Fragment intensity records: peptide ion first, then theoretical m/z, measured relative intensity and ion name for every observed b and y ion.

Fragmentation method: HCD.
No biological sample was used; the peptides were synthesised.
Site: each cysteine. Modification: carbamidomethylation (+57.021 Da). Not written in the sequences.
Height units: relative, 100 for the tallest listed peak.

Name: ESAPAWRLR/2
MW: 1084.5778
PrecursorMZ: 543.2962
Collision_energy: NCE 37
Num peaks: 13
175.119 100 y1+
217.082 12 b2+
288.119 2 b3+
288.203 13 y2+
315.695 3 y4++
399.740 49 y6++
435.259 16 y7++
444.304 4 y3+
478.775 30 y8++
630.383 5 y4+
701.421 6 y5+
869.510 3 y7+
911.473 4 b8+

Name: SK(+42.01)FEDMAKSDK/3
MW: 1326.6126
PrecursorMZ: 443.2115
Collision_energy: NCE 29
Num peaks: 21
147.113 21 y1+
175.090 1 y3++
239.137 1 y4++
258.145 59 b2+
262.140 7 y2+
274.656 4 y5++
340.176 13 y6++
349.172 31 y3+
397.689 12 y7++
405.213 9 b3+
462.211 20 y8++
477.267 22 y4+
534.256 2 b4+
535.745 100 y9++
548.304 37 y5+
620.798 16 y10++
649.283 9 b5+
679.344 22 y6+
794.371 86 y7+
923.414 37 y8+
1070.482 4 y9+

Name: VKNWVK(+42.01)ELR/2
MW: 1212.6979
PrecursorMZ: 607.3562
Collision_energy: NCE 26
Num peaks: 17
175.119 6 y1+
228.171 29 b2+
288.203 12 y2+
342.214 11 b3+
417.246 5 y3+
493.775 3 y7++
528.293 4 b4+
557.822 45 y8++
587.351 21 y4+
627.361 4 b5+
686.420 25 y5+
797.467 2 b6+
872.499 31 y6+
926.509 5 b7+
986.542 100 y7+
1039.594 2 b8+
1114.637 1 y8+

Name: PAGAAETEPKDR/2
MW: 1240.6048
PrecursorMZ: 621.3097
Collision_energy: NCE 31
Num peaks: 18
169.097 45 b2+
175.119 40 y1+
226.119 50 b3+
297.156 83 b4+
368.193 20 b5+
497.235 17 b6+
508.754 12 y9++
515.294 85 y4+
537.265 86 y10++
572.783 81 y11++
644.336 34 y5+
745.384 77 y6+
874.427 75 y7+
945.464 100 y8+
1016.501 14 y9+
1067.500 13 b11+
1073.522 99 y10+
1144.559 45 y11+

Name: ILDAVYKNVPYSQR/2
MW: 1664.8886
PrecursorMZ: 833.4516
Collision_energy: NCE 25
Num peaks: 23
175.119 9 y1+
227.175 4 b2+
303.178 2 y2+
342.202 11 b3+
390.210 2 y3+
413.239 29 b4+
512.308 30 b5+
553.273 3 y4+
577.801 12 y9++
650.326 100 y5+
662.854 60 y11++
675.371 20 b6+
720.367 52 y12++
749.394 23 y6+
776.910 20 y13++
803.466 11 b7+
863.437 74 y7+
917.509 14 b8+
991.532 55 y8+
1016.578 53 b9+
1154.595 83 y9+
1253.664 14 y10+
1439.728 7 y12+